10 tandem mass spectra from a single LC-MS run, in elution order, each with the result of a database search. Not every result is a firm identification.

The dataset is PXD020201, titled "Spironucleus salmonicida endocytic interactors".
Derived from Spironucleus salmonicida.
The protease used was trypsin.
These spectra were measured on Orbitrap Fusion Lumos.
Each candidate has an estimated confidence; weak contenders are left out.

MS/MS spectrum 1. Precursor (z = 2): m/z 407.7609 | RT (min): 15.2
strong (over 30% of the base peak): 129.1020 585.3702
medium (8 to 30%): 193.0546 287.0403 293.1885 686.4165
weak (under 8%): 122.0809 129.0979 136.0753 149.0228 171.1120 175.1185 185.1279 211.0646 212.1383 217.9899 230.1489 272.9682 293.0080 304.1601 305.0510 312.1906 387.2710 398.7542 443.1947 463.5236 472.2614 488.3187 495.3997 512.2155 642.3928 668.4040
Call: KTPTIVR
P(correct): 99%
Elemental formula: C36H67N11O10
Mass error: +0.0 ppm
Explained intensity: 63%
Marked peaks: [(175.1185, "y(1)"), (212.1383, "b(2)-H2O"), (230.1489, "b(2)"), (293.1885, "y(5)^2"), (312.1906, "b(6)-NH3^2"), (387.2710, "y(3)"), (398.7542, "precursor-H2O^2"), (488.3187, "y(4)"), (585.3702, "y(5)"), (668.4040, "y(6)-H2O"), (686.4165, "y(6)")]

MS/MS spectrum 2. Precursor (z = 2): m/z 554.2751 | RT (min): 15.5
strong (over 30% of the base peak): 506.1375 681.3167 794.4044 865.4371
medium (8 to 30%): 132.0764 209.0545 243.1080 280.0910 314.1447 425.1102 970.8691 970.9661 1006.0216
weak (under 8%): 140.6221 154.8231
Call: NQALNEQYK
P(correct): 90%
Elemental formula: C47H74N14O17
Mass error: +0.0 ppm
Explained intensity: 55%
Marked peaks: [(243.1080, "b(2)"), (314.1447, "b(3)"), (681.3167, "y(5)"), (794.4044, "y(6)"), (865.4371, "y(7)")]

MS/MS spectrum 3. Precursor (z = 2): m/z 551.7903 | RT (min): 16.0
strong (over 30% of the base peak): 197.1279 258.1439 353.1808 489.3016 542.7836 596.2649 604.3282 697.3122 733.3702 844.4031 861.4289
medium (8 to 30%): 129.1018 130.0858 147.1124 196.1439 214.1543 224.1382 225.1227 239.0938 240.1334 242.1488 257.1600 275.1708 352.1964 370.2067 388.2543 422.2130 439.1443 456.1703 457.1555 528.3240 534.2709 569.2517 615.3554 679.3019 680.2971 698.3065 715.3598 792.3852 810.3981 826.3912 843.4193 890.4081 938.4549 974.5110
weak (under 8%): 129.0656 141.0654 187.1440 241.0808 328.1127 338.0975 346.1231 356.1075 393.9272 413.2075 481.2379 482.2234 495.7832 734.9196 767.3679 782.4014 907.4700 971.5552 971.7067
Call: QLQEDTIQK
P(correct): 99%
Elemental formula: C46H79N13O18
Mass error: -0.5 ppm
Explained intensity: 73%
Marked peaks: [(129.1018, "y(1)-H2O"), (130.0858, "y(1)-NH3"), (147.1124, "y(1)"), (214.1543, "a(2)"), (224.1382, "b(2)-H2O"), (225.1227, "b(2)-NH3"), (242.1488, "b(2)"), (257.1600, "y(2)-H2O"), (258.1439, "y(2)-NH3"), (275.1708, "y(2)"), (328.1127, "int EDT-H2O"), (346.1231, "int EDT"), (352.1964, "b(3)-H2O"), (353.1808, "b(3)-NH3"), (370.2067, "b(3)"), (388.2543, "y(3)"), (422.2130, "y(7)-H2O^2"), (481.2379, "b(4)-H2O"), (482.2234, "b(4)-NH3"), (489.3016, "y(4)"), (542.7836, "precursor-H2O^2"), (596.2649, "b(5)-H2O"), (604.3282, "y(5)"), (697.3122, "b(6)-H2O"), (715.3598, "y(6)-H2O"), (733.3702, "y(6)"), (810.3981, "b(7)-H2O"), (843.4193, "y(7)-H2O"), (844.4031, "y(7)-NH3"), (861.4289, "y(7)"), (938.4549, "b(8)-H2O"), (974.5110, "y(8)")]

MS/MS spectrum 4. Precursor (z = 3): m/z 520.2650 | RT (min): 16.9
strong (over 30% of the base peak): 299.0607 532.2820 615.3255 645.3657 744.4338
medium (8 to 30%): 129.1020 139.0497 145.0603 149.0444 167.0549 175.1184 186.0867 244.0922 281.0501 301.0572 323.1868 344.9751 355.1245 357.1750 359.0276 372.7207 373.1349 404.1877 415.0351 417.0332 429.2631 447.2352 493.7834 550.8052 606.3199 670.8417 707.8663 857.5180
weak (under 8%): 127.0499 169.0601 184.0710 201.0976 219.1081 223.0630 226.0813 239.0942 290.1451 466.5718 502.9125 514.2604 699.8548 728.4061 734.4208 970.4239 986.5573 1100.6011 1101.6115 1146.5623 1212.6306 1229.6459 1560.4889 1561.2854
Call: GSGQENEIVIKNDR
P(correct): 99%
Elemental formula: C63H107N21O25
Mass error: -1.0 ppm
Explained intensity: 63%
Marked peaks: [(127.0499, "b(2)-H2O"), (145.0603, "b(2)"), (175.1184, "y(1)"), (184.0710, "b(3)-H2O"), (186.0867, "int GQ"), (226.0813, "int EN-H2O"), (244.0922, "int EN"), (290.1451, "y(2)"), (323.1868, "y(5)^2"), (355.1245, "int ENE-H2O"), (357.1750, "int NEI"), (372.7207, "y(6)^2"), (373.1349, "int ENE"), (404.1877, "y(3)"), (429.2631, "y(7)^2"), (493.7834, "y(8)^2"), (514.2604, "precursor-H2O^3"), (532.2820, "y(4)"), (550.8052, "y(9)^2"), (606.3199, "y(10)-H2O^2"), (615.3255, "y(10)^2"), (645.3657, "y(5)"), (670.8417, "y(11)-NH3^2"), (707.8663, "y(12)^2"), (744.4338, "y(6)"), (857.5180, "y(7)"), (986.5573, "y(8)"), (1100.6011, "y(9)"), (1229.6459, "y(10)")]

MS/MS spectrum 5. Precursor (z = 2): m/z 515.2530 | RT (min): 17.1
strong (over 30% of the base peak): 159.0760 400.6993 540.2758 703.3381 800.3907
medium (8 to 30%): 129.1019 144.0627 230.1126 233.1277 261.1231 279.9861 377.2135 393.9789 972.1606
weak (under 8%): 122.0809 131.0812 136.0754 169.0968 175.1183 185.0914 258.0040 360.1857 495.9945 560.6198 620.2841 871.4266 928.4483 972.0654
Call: TGAPYYTTR
P(correct): 99%
Elemental formula: C46H68N12O15
Mass error: -1.2 ppm
Explained intensity: 82%
Marked peaks: [(131.0812, "a(2)"), (136.0754, "Y immonium"), (159.0760, "b(2)"), (169.0968, "int AP"), (175.1183, "y(1)"), (230.1126, "b(3)"), (233.1277, "int PY-CO"), (261.1231, "int PY"), (360.1857, "y(3)-NH3"), (377.2135, "y(3)"), (400.6993, "y(6)^2"), (540.2758, "y(4)"), (703.3381, "y(5)"), (800.3907, "y(6)"), (871.4266, "y(7)"), (928.4483, "y(8)")]

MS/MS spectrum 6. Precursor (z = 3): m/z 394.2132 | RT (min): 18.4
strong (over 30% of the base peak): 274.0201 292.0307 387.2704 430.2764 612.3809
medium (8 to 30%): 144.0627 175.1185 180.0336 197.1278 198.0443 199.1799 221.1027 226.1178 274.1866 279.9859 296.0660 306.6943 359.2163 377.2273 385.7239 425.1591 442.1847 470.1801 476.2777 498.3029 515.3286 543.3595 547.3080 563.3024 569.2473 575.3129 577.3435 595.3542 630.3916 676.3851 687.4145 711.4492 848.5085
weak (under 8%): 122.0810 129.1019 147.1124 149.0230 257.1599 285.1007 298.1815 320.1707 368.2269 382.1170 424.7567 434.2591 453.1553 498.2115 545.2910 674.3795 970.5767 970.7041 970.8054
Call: ANM(ox)HVPQIVR
P(correct): 99%
Elemental formula: C50H85N17O14S
Mass error: -0.4 ppm
Explained intensity: 40%
Marked peaks: [(175.1185, "y(1)"), (257.1599, "y(2)-NH3"), (274.1866, "y(2)"), (298.1815, "y(5)-NH3^2"), (306.6943, "y(5)^2"), (387.2704, "y(3)"), (424.7567, "y(7)^2"), (442.1847, "a(4)"), (453.1553, "b(4)-NH3"), (470.1801, "b(4)"), (498.2115, "int NM(ox)HV"), (498.3029, "y(4)-NH3"), (515.3286, "y(4)"), (569.2473, "b(5)"), (595.3542, "y(5)-NH3"), (612.3809, "y(5)"), (711.4492, "y(6)"), (848.5085, "y(7)")]

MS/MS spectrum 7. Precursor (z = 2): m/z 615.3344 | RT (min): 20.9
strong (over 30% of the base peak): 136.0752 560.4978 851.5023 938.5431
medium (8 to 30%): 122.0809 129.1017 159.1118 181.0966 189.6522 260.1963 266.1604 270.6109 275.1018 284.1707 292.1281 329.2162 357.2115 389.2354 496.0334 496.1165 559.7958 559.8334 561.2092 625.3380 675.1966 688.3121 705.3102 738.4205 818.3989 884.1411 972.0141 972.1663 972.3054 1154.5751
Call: YQSLINNIHK
P(correct): 99%
Elemental formula: C55H88N16O16
Mass error: -1.8 ppm
Explained intensity: 38%
Marked peaks: [(129.1017, "y(1)-H2O"), (136.0752, "Y immonium"), (266.1604, "y(2)-H2O"), (275.1018, "b(2)-NH3"), (284.1707, "y(2)"), (292.1281, "b(2)"), (625.3380, "y(5)"), (738.4205, "y(6)"), (851.5023, "y(7)"), (938.5431, "y(8)")]

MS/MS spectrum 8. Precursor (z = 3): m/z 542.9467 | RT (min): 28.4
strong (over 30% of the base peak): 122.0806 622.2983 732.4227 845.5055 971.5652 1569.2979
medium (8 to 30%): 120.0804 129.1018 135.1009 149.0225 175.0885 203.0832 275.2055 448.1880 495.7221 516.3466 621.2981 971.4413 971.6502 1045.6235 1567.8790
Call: MAM(ox)MTSIITDLQKK
P(correct): 45%
Not ruled out: MAMM(ox)TSIITDLQKK (confidence 40%)
Same sequence; the site is what is uncertain.
Marked peaks (top candidate): [(129.1018, "y(1)-H2O"), (175.0885, "a(2)"), (203.0832, "b(2)"), (275.2055, "y(2)"), (516.3466, "y(4)"), (732.4227, "y(6)"), (845.5055, "y(7)"), (1045.6235, "y(9)")]

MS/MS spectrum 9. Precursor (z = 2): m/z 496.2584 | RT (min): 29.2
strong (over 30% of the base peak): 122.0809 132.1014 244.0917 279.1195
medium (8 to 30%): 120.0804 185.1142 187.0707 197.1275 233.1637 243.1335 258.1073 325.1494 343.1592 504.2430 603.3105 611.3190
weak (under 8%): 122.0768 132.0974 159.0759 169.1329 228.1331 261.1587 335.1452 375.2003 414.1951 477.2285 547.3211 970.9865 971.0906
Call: FINEVAGEL
P(correct): 99%
Elemental formula: C45H70N10O15
Mass error: +0.0 ppm
Explained intensity: 43%
Marked peaks: [(120.0804, "F immonium"), (132.1014, "y(1)"), (228.1331, "int VAG"), (233.1637, "a(2)"), (243.1335, "y(2)-H2O"), (258.1073, "int AGE"), (261.1587, "b(2)"), (325.1494, "int NEV-H2O"), (343.1592, "int NEV"), (375.2003, "b(3)"), (414.1951, "int NEVA"), (504.2430, "b(4)"), (603.3105, "b(5)")]

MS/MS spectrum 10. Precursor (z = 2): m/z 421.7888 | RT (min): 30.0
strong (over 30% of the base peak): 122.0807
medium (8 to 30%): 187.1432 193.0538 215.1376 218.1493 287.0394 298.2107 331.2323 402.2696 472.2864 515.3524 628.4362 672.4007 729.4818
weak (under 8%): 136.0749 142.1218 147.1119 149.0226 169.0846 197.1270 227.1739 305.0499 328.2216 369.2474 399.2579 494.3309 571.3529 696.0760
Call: ITLLALAK
P(correct): 99%
Elemental formula: C40H75N9O10
Mass error: -0.8 ppm
Explained intensity: 48%
Marked peaks: [(147.1119, "y(1)"), (187.1432, "a(2)"), (197.1270, "b(2)-H2O"), (215.1376, "b(2)"), (218.1493, "y(2)"), (227.1739, "int LL"), (298.2107, "int LLA"), (328.2216, "b(3)"), (331.2323, "y(3)"), (369.2474, "int LALA"), (399.2579, "int TLLA"), (402.2696, "y(4)"), (494.3309, "b(5)-H2O"), (515.3524, "y(5)"), (628.4362, "y(6)"), (729.4818, "y(7)")]